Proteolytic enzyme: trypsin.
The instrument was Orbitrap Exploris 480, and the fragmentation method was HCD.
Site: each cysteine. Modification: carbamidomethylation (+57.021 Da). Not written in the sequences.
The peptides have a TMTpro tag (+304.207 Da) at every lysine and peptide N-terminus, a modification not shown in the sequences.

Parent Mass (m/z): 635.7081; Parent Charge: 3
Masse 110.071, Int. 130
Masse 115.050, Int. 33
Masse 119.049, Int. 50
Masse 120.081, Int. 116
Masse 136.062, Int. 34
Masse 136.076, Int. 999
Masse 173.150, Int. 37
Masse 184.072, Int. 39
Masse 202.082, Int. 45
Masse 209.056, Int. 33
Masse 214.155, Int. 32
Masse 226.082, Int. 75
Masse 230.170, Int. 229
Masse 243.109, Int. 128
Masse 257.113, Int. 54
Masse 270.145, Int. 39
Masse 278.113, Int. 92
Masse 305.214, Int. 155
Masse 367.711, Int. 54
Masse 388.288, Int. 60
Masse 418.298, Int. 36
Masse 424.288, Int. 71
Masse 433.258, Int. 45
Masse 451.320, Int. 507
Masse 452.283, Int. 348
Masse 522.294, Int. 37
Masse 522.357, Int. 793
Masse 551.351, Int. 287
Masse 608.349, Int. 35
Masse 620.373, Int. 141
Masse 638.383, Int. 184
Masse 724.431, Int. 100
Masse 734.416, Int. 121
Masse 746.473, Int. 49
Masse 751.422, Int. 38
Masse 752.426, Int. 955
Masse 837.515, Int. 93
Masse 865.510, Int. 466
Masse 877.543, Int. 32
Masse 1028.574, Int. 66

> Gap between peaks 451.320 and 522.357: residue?
Observed 71.037, residue mass 71.037, matched to alanine (A).

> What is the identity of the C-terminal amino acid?
Lysine (K).

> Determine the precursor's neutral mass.
It is 1904.102 Da, since (m/z − 1.00728) × 3 gives that value.

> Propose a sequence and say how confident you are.
FVSNLYNQLAK
Estimated confidence: 99%
Not ruled out: none

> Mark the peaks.
120.081 is Imm-F, 136.076 is Imm-Y, 184.072 is int. SN-H2O, 202.082 is int. SN, 243.109 is int. NQ, 278.113 is int. YN, 305.214 is intact tag, 424.288 is a1, 451.320 is y1, 452.283 is b1, 522.357 is y2, 551.351 is b2, 620.373 is b3-H2O, 638.383 is b3, 724.431 is a4, 734.416 is b4-H2O, 746.473 is y4-NH3, 752.426 is b4, 837.515 is a5, 865.510 is b5, 877.543 is y5, 1028.574 is b6

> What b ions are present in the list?
b1, b2, b3, b4, b5 and b6.